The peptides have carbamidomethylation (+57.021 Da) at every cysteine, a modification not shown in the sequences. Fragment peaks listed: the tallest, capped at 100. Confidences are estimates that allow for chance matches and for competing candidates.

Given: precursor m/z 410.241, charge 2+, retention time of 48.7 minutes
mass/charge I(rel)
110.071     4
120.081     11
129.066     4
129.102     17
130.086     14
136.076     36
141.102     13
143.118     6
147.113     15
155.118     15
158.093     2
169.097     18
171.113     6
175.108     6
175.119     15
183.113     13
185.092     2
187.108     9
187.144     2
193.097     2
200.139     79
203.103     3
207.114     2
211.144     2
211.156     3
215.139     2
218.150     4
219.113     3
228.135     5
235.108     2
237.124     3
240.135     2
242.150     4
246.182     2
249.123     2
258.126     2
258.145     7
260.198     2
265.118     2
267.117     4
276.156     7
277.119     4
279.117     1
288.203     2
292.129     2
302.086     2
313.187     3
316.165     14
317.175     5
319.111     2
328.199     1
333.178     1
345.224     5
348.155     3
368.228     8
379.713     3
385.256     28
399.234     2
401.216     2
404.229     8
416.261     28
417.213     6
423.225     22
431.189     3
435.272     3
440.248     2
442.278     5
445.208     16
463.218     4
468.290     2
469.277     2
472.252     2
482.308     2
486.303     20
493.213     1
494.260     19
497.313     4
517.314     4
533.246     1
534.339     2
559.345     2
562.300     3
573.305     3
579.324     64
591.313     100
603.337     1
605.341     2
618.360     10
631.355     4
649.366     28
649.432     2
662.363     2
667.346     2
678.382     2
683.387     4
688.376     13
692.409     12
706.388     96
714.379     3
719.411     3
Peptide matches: {"LGYTPIR": "very high, 99%"}
PTMs: none
Chemical formula: C38H62N10O10
Monoisotopic mass: 818.4650 Da
Intensity explained: 30%
Backbone bonds with an ion: 6 of 6
Measured neutral mass: 818.467 Da
Residues whose order the peaks leave open: none
Assignments: immonium Y at 136.08, a2 at 143.12, y1-NH3 at 158.09, b2 at 171.11, y1 at 175.12, y2 at 288.20, b3-H2O at 316.17, y3-NH3 at 368.23, y3 at 385.26, b4-H2O at 417.21, y4-H2O at 468.29, y4-NH3 at 469.28, y4 at 486.30, y5-H2O at 631.36, y5 at 649.37, y6-H2O at 688.38, y6 at 706.39

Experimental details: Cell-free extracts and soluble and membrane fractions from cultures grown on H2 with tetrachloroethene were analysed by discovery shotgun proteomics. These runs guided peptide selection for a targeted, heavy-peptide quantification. The protease used was trypsin. MS instrument: Orbitrap Exploris 480.